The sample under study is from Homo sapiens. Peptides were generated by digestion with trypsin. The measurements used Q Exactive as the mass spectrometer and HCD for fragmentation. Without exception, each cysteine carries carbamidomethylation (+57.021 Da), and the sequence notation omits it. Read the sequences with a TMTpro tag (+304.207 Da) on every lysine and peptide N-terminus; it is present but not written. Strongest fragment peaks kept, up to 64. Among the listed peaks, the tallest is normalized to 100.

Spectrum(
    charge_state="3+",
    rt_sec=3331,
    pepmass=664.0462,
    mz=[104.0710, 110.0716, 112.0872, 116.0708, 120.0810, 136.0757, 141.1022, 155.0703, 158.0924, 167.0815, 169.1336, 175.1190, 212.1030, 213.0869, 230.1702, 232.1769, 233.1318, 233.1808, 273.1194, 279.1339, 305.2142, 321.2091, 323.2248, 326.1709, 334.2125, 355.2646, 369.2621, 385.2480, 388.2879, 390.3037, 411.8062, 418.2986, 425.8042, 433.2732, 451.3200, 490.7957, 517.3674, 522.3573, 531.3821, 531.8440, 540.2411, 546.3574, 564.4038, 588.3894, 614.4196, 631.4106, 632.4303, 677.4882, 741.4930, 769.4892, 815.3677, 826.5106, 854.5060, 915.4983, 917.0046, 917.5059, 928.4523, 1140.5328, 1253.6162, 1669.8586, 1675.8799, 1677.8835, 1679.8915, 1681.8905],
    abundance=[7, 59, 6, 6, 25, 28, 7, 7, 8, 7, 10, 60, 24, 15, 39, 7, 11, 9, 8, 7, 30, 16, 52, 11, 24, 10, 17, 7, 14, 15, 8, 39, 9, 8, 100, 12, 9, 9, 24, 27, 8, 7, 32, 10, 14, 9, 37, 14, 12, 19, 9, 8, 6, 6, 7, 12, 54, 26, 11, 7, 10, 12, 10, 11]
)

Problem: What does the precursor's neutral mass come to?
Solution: 1989.117 Da. Working: subtract the proton mass 1.00728 from the m/z, then multiply by 3.

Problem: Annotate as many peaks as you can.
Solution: 175.1190: y1, 540.2411: y4, 815.3677: y6, 928.4523: y7, 1140.5328: y9, 1253.6162: y10, 369.2621: b1²⁺, 425.8042: b2²⁺, 531.8440: b4²⁺, 588.3894: b5²⁺, 158.0924: y1-NH3, 273.1194: y2-NH3, 326.1709: internal-LPD, 112.0872: imm(R-NH3), 120.0810: imm(F), 136.0757: imm(Y), 305.2142: whole tag

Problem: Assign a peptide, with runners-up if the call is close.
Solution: KLPDIFQSYDR (99%)

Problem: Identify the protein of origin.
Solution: Protein FAM91A1 (FAM91A1, Q658Y4), residues 559 to 569 (other genes whose proteins hold it: 1).